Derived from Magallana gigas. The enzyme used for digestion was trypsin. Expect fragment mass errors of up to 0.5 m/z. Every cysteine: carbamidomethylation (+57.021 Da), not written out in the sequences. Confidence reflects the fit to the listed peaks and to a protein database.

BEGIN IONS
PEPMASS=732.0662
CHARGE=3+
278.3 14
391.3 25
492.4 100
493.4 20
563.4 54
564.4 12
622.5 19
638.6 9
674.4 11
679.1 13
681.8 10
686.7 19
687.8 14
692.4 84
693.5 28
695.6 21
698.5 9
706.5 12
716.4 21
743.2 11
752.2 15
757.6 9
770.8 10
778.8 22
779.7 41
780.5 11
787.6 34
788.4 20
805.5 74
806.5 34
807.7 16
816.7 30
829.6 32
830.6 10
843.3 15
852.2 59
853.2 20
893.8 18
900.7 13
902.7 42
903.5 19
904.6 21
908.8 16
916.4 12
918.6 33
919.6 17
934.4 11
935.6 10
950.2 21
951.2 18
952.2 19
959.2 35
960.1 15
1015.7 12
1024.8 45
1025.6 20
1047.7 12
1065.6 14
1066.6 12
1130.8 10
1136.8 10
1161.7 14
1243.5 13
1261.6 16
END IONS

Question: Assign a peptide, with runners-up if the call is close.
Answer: TLKPGTMSIEAFLLEATIMK, probability 99%

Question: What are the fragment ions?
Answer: y2 +MK = 278.3; y3 +I = 391.3; y4 +T = 492.4; y5 +A = 563.4; y6 +E = 692.4; y7 +L = 805.5; y8 +L = 918.6; y9 +F = 1065.6; y10 +A = 1136.8; b13++ = 695.6; b14++ +L = 752.2; b15++ +E = 816.7; b16++ +A = 852.2; b17++ +T = 902.7; b18++ +I = 959.2; b19++ +M = 1024.8; y6-H2O = 674.4; b17-H2O++ = 893.8; b18-H2O++ = 950.2; b19-H2O++ = 1015.7; y4 isotope = 493.4; y5 isotope = 564.4; y6 isotope = 693.5; y7 isotope = 806.5; y8 isotope = 919.6; y9 isotope = 1066.6

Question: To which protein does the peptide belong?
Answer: Tyrosine-protein kinase (A0A8W8LFJ1), residues 293 to 312; it is shared, with other genes numbering 3.

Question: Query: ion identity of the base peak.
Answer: The annotation at m/z 492.4 is y4, which stands for the last 4 residues (TIMK), charge 1+.

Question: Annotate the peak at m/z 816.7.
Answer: That peak, m/z 816.7, is b15++: the first 15 residues (TLKPGTMSIEAFLLE), charge 2+.

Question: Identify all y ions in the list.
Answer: y2, y3, y4, y5, y6, y7, y8, y9 and y10.